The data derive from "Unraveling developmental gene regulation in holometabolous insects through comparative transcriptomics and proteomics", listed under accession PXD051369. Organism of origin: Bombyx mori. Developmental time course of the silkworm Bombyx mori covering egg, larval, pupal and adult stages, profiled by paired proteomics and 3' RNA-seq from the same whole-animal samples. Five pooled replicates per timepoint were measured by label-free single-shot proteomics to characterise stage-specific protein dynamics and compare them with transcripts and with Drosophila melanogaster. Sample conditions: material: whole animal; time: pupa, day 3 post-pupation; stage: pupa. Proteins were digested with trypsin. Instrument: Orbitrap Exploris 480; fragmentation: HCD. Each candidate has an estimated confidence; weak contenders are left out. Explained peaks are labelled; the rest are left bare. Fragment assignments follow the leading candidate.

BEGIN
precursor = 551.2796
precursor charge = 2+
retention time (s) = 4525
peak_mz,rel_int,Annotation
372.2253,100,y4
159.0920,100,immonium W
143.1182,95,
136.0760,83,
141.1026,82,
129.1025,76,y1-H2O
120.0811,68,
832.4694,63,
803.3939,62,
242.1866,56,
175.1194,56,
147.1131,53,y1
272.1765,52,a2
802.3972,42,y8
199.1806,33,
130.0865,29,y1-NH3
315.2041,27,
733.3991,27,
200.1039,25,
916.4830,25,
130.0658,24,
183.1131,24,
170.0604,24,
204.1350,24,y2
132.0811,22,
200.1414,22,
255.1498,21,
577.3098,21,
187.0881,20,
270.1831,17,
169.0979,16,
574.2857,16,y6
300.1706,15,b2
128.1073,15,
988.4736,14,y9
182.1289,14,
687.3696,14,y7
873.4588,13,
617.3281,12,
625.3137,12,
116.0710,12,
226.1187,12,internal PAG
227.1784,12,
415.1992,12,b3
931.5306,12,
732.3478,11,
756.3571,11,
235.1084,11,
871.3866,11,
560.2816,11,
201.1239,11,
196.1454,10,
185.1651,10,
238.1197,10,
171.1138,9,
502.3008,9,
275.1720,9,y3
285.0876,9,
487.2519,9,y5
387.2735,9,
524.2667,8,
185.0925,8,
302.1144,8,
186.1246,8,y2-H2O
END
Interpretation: IWDLSDPAGK (prob. 0.90)
Molecular formula: C50H76N12O16; Matched intensity: 33%; Observed mass: 1100.545 Da; Order not shown by the fragments: none
Probable co-eluting peptide: WLADDDIVR (2+), giving y1 175.1194, y3 387.2735, y4 502.3008, y5 617.3281, y7 803.3939